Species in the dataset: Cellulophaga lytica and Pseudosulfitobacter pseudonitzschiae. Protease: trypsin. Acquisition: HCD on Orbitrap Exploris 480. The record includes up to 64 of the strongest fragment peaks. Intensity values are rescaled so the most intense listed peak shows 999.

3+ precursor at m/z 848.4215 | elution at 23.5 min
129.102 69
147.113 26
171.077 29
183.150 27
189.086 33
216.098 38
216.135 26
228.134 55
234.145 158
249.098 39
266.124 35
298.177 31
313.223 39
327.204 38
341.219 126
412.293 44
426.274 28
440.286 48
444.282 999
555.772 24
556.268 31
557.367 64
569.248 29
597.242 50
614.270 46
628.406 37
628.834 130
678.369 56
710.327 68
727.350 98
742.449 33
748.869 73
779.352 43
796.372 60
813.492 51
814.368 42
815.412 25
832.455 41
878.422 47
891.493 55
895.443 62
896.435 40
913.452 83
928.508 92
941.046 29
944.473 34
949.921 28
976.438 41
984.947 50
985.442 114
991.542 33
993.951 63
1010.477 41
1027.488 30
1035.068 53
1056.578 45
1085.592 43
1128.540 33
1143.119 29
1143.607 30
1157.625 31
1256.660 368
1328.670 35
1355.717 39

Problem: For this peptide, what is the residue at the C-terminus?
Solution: Lysine, symbol K.

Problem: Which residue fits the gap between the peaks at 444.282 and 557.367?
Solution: A gap of 113.085 fits leucine or isoleucine (L/I), residue mass 113.084.

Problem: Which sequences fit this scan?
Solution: QHAGGYISVNTSGNTQDANAIPISK
ID confidence: 99%
Alternative assignments: n/a

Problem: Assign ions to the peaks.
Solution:
mz,ion
147.113,y(1)
234.145,y(2)
444.282,y(4)
557.367,y(5)
628.406,y(6)
742.449,y(7)
813.492,y(8)
928.508,y(9)
1056.578,y(10)
1157.625,y(11)
1328.670,y(13)
266.124,b(2)
614.270,b(6)
727.350,b(7)
913.452,b(9)
1027.488,b(10)
1128.540,b(11)
993.951,b(20)++
129.102,y(1)-H2O
216.135,y(2)-H2O
426.274,y(4)-H2O
249.098,b(2)-NH3
597.242,b(6)-NH3
710.327,b(7)-NH3
796.372,b(8)-H2O
895.443,b(9)-H2O
896.435,b(9)-NH3
1010.477,b(10)-NH3
555.772,b(11)-H2O++
556.268,b(11)-NH3++
949.921,b(19)-NH3++
984.947,b(20)-H2O++
985.442,b(20)-NH3++
171.077,int. TS-H2O
189.086,int. TS
216.098,int. NT
298.177,int. PIS

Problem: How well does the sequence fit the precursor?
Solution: The calculated m/z comes out at 848.4210, for an error of +0.6 ppm.

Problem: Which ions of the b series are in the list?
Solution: b2, b6, b7, b9, b10, b11 and b20.